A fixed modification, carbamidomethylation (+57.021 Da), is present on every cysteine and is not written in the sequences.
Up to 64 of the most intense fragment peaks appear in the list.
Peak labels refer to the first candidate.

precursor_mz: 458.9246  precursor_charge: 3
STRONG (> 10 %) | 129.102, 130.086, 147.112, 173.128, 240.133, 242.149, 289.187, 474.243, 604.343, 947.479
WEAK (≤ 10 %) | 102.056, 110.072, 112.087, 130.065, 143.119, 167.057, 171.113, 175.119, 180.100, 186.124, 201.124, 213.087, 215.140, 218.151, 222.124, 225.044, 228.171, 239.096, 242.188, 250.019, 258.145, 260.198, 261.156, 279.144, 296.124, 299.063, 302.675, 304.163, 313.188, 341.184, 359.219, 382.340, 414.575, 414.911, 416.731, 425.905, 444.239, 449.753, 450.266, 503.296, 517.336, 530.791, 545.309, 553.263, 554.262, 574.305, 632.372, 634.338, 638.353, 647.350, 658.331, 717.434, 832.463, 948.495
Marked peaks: 102.056 = immonium E; 112.087 = immonium R-17; 175.119 = y1; 228.171 = b2; 302.675 = y5^2; 304.163 = y2; 359.219 = y6^2; 416.731 = y7^2; 425.905 = y11^3; 474.243 = y8^2; 503.296 = y4; 530.791 = y9^2; 574.305 = y10^2; 604.343 = y5; 638.353 = y11^2; 658.331 = b6; 717.434 = y6; 832.463 = y7; 947.479 = y8
Leading candidate: VKSLN[+0.9840]DITAKER
Chance of being right: 99%
Elemental formula: C58H103N17O21; Mass error: +0.4 ppm; Share of listed intensity explained: 24%; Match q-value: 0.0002; Neutral mass: 1373.752 Da; Stretches of unproven order: A9-K10

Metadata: The study's record names Homo sapiens and Mus musculus. Digestion was done with trypsin. MS used: Q Exactive.